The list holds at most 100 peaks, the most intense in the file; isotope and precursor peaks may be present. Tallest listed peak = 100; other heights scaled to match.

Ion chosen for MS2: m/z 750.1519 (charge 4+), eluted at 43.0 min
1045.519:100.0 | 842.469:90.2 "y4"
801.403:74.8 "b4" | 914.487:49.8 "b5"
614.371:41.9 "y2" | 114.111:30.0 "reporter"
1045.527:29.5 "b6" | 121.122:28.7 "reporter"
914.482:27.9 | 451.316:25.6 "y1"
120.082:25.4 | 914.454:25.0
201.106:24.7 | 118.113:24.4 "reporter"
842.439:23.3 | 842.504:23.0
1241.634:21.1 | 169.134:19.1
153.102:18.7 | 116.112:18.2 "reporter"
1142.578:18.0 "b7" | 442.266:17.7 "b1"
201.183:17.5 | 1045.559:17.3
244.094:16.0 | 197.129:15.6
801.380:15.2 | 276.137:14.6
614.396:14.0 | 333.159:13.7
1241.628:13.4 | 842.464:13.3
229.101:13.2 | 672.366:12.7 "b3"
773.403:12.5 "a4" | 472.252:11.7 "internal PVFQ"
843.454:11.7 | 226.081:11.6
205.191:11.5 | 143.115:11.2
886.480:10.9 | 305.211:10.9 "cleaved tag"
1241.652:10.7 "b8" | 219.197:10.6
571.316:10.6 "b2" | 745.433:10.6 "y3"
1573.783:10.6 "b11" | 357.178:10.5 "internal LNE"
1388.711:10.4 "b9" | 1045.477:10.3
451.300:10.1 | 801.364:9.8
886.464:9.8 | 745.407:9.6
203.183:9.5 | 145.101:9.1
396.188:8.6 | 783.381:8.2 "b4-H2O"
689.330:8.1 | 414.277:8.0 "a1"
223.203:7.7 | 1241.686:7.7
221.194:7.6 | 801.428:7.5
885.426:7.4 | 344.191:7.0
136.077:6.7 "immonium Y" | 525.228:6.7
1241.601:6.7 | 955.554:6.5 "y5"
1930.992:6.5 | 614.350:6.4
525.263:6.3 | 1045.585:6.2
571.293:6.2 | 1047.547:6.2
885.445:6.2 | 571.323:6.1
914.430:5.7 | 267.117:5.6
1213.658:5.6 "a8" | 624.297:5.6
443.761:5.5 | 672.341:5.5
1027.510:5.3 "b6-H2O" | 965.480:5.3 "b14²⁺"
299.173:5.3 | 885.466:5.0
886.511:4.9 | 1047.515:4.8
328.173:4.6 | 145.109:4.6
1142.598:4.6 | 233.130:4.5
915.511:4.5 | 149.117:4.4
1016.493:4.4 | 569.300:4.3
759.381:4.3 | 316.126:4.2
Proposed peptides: {"[iTRAQ8plex]-HETEIMPVFQGLNELIPMYK[iTRAQ8plex]": "very strong"}
Calculated monoisotopic mass: 2996.5965 Da; Precursor mass error: -6.0 ppm; Bonds covered: 16 of 19; Protein: Aminopeptidase (ERAP1, A0ABI7WVQ6); Location: 702-721; Organism: Felis catus; Precursor neutral mass: 2996.578 Da; Residues the ladder does not order: Q10-G11, L12-E14

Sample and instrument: The biological source of the sample is Felis catus. The sample: time: 7 days post-infection. Digestion of the proteins employed trypsin. Run on TripleTOF 5600.